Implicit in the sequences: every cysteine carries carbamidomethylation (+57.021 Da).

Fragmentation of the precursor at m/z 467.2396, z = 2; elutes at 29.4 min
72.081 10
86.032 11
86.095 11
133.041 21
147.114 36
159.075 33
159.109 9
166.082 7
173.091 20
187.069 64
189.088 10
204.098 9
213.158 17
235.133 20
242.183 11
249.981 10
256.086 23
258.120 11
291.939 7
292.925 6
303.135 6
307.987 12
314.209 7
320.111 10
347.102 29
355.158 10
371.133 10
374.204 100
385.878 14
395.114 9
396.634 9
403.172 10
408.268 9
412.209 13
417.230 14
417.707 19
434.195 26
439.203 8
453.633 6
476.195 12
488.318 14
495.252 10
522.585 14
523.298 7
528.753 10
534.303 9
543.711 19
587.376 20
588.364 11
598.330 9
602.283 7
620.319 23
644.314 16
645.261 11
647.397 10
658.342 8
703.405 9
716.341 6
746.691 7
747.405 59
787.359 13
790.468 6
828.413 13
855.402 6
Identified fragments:
- 147.114: y1 +K
- 488.318: y4 +EIV
- 587.376: y5 +V
- 747.405: y6 +C
- 374.204: y6^2+
- 187.069: b2 +DA
- 347.102: b3 +C
- 787.359: b7
- 159.075: a2
- 72.081: immonium V
- 86.095: immonium L/I
- 133.041: immonium C(cam)
Leading candidate: DACVEIVK [0.85]
PTMs: only the fixed ones | Formula: C39H68N10O14S | Mass error: +1.0 ppm | Share of listed intensity explained: 41% | Precursor neutral mass: 932.465 Da | Stretches of unproven order: D1-A2, E5-V7

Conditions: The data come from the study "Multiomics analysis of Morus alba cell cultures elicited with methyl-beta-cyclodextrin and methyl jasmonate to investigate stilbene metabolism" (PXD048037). Biological source: Morus alba. Experimental condition: material: suspension culture cells; extract: total protein, phenol extraction, tryptic digest; time: 24 h. The peptides come from proteins digested with trypsin. The peptide ions were fragmented by CID; the mass spectrometer was 6550 iFunnel Q-TOF LC/MS.